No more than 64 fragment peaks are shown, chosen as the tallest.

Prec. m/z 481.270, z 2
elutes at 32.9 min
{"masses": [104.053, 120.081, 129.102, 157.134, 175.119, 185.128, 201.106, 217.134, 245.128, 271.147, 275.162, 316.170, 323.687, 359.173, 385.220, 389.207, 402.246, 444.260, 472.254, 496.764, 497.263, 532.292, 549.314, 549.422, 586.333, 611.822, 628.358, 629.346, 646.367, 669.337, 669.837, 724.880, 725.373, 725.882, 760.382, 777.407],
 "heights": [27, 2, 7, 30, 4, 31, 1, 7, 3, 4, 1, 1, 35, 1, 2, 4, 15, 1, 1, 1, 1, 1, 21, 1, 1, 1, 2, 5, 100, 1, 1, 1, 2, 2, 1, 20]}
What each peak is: 104.053: imm. M, 120.081: imm. F, 157.134: a2, 175.119: y1, 185.128: b2, 217.134: internal PF-28, 245.128: internal PF, 275.162: y5^2+, 316.170: b3, 323.687: y6^2+, 359.173: internal PFGG, 385.220: y4-17, 389.207: y7^2+, 402.246: y4, 472.254: internal PFGGL, 532.292: y5-17, 549.314: y5, 629.346: y6-17, 646.367: y6, 760.382: y7-17, 777.407: y7
Possible peptides:
#1 ALMPFGGLR	99%
Molecular formula: C44H72N12O10S | Bonds covered: 5 of 8 | Residues the ladder does not order: A1-L2, G6-L8

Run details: The sample was taken from Akkermansia muciniphila ATCC BAA-835. Conditions of this sample: strain: MucT (ATCC BAA-835); material: cells; medium: basal medium; treatment: vehicle control; time: 21 h. The digest was prepared with trypsin. Fragmentation was carried out by HCD, with Orbitrap Exploris 480 as the instrument.